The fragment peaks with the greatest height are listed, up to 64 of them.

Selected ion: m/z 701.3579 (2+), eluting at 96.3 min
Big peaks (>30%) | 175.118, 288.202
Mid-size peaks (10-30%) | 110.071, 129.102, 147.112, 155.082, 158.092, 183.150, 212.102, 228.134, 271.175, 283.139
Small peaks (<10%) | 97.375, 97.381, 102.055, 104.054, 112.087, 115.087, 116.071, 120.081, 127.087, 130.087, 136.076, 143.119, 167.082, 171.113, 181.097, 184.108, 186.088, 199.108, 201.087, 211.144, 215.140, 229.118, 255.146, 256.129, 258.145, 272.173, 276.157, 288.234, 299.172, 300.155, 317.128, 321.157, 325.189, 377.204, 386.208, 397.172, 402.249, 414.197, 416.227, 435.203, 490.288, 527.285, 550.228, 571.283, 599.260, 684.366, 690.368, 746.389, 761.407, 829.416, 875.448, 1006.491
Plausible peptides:
#1 LPNAMNAAEITEK (high)
Modified residues: none | Elemental formula: C59H100N16O21S | Calculated mass: 1400.6970 Da | Precursor mass error: +3.1 ppm | Explained intensity: 23% | Backbone bonds with an ion: 10 of 12 | Protein: ADP-ribosylation factor (CHLRE_02g142687v5, A8IL29) | Protein positions: 130-142 | Organism: Chlamydomonas reinhardtii | Neutral mass: 1400.701 Da | Order taken from the database: L1-P2, A8-E9
Assignments: {"imm. E": 102.055, "imm. M": 104.054, "y1-H2O": 129.102, "y1-NH3": 130.087, "y1": 147.112, "a2": 183.150, "b2": 211.144, "y2-H2O": 258.145, "y2": 276.157, "b3": 325.189, "y3": 377.204, "y4": 490.288, "y6": 690.368, "y7": 761.407, "y8": 875.448, "y9": 1006.491}

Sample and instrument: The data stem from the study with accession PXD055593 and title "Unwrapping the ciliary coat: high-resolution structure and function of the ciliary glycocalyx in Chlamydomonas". The sample was prepared from Chlamydomonas reinhardtii. Experimental condition: strain: M32; genotype: wild type; material: isolated cilia. The digest was prepared with trypsin. Instrument = Q Exactive HF; fragmentation = HCD.